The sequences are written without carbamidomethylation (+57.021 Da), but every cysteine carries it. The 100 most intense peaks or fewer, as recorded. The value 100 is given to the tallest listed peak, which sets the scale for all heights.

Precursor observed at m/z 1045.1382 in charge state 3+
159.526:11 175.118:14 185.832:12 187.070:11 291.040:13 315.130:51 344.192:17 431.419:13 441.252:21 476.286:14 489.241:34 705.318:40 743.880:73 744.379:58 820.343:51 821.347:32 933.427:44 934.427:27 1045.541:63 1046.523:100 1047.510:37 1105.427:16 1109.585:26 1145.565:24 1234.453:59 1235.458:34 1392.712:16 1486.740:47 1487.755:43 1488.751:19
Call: DAQVPGFCGDLGGDEEPPFVLLDTDAAGDR (0.90)
Mods: only the fixed ones; Monoisotopic mass: 3132.3982 Da; Explained intensity: 58%; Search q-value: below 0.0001; Protein: Retinal guanylyl cyclase 1 (GUCY2D, Q02846); Protein positions: 384-413; Residues the ladder does not order: D1-A2, V4-E16, P17-F19, V20-L21, T24-D25, A26-D29
What each peak is:
175.12,y(1)
187.07,b(2)
315.13,b(3)
441.25,PPFV internal
489.24,y(5)
705.32,y(7)
743.88,y(14)^2+
744.38,y(14)^2+ isotope
820.34,y(8)
821.35,y(8) isotope
933.43,y(9)
934.43,y(9) isotope
1145.57,y(11)
1486.74,y(14)
1487.76,y(14) isotope
1488.75,y(14) 2nd isotope

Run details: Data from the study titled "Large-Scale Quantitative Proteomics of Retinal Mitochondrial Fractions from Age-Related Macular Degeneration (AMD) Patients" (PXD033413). Sample origin: Homo sapiens. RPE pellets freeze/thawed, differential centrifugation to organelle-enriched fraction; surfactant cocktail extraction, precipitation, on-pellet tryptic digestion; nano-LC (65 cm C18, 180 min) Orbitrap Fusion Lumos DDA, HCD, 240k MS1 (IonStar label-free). The sample: material: retinal pigment epithelium, organelle-enriched fraction; clinical group: no AMD (Minnesota Grading System stage 1). Enzyme used for proteolysis: trypsin. MS/MS acquired on Orbitrap Fusion Lumos.